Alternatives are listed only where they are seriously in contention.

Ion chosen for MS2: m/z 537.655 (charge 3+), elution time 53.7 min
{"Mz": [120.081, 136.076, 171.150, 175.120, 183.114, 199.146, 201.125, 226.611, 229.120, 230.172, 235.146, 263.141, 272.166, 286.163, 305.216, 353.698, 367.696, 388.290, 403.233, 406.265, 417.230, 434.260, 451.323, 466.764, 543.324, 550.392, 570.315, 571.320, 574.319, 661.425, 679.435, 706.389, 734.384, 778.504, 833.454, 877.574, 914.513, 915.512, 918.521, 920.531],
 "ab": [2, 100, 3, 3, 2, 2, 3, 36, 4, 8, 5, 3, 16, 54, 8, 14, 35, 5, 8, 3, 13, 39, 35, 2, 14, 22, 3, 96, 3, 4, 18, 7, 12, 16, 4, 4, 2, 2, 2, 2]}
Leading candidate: (tmtpro)-EHYVVEVK(tmtpro) (confident, 99%)
Mods: a TMTpro tag on the N-terminus and a TMTpro tag on K8 | Chemical formula: C62[13C]14H121N13[15N]4O20 | Explained intensity: 83% | Bonds covered: 7 of 7 | Protein: Type II inositol 3,4-bisphosphate 4-phosphatase (Inpp4b, Q6P1Y8) | Location: 699-706 | Taxon: Mus musculus | Precursor neutral mass: 1609.943 Da | Order not fixed by the main ion series: none
Identified fragments: 451.323: y1 | 550.392: y2 | 679.435: y3 | 778.504: y4 | 877.574: y5 | 434.260: b1 | 571.320: b2 | 286.163: b2++ | 734.384: b3 | 367.696: b3++ | 833.454: b4 | 417.230: b4++ | 466.764: b5++ | 661.425: y3-H2O | 914.513: b5-H2O | 406.265: a1 | 543.324: a2 | 706.389: a3 | 171.150: internal-VV-CO | 199.146: internal-VV | 201.125: internal-VE-CO | 229.120: internal-VE | 235.146: internal-YV-CO | 263.141: internal-YV | 136.076: imm. Y | 305.216: cleaved tag | 915.512: b5-H2O iso1

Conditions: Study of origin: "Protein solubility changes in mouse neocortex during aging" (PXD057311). The sample under study is from Mus musculus. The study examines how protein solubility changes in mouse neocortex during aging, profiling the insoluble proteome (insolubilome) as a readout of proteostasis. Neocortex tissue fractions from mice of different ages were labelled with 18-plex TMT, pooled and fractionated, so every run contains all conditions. Recorded for this sample: run type: fraction series; material: neocortex; fraction: basic pH fraction 64. Digestion of the proteins employed trypsin. The measurements used Orbitrap Exploris 480 as the mass spectrometer and HCD for fragmentation.